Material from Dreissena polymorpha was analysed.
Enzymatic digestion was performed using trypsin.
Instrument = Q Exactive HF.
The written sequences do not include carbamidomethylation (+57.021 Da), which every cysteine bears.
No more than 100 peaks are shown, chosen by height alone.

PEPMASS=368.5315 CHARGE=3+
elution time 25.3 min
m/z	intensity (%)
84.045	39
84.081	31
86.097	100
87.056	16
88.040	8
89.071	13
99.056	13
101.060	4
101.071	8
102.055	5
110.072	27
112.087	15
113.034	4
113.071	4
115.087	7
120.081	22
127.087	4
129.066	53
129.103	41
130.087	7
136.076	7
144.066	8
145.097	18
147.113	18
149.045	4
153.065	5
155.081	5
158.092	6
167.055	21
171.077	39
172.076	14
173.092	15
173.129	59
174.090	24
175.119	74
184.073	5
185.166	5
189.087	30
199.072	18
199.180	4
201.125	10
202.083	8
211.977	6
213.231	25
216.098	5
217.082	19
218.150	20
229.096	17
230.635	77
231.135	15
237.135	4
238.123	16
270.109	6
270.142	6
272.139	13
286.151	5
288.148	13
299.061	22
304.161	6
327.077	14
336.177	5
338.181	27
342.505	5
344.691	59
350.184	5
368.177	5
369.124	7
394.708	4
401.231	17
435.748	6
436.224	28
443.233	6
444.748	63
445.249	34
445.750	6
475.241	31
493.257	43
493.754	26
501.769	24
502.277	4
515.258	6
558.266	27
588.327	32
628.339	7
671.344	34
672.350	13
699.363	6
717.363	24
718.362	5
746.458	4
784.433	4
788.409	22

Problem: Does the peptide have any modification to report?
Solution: No, none to report.

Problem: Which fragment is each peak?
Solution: 175.119 = y1; 304.161 = y2; 230.635 = y3^2+; 288.148 = y4^2+; 344.691 = y5^2+; 401.231 = y6^2+; 444.748 = y7^2+; 501.769 = y8^2+; 216.098 = b2; 158.092 = y1-NH3; 286.151 = y2-H2O; 443.233 = y3-NH3; 558.266 = y4-NH3; 671.344 = y5-NH3; 336.177 = y5-NH3^2+; 784.433 = y6-NH3; 493.257 = y8-NH3^2+; 199.072 = b2-NH3; 84.045 = imm E-H2O; 86.097 = imm L/I; 87.056 = imm N; 88.040 = imm D; 102.055 = imm E; 112.087 = imm R-NH3; 231.135 = y3^2+ iso1; 445.249 = y7^2+ iso1; 445.750 = y7^2+ iso2; 493.754 = y8-NH3^2+ iso1; 672.350 = y5-NH3 iso1

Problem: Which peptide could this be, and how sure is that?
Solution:
#1 TNSILDRER (prob. 0.99)

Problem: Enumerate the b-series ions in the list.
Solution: b2.

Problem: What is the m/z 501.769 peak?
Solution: That's y8^2+ at m/z 501.769, in other words the last 8 residues (NSILDRER), charge 2+.

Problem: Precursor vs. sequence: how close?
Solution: The error is -0.4 ppm relative to the theoretical m/z of 368.5316.

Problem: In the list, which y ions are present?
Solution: y1, y2, y3, y4, y5, y6, y7 and y8.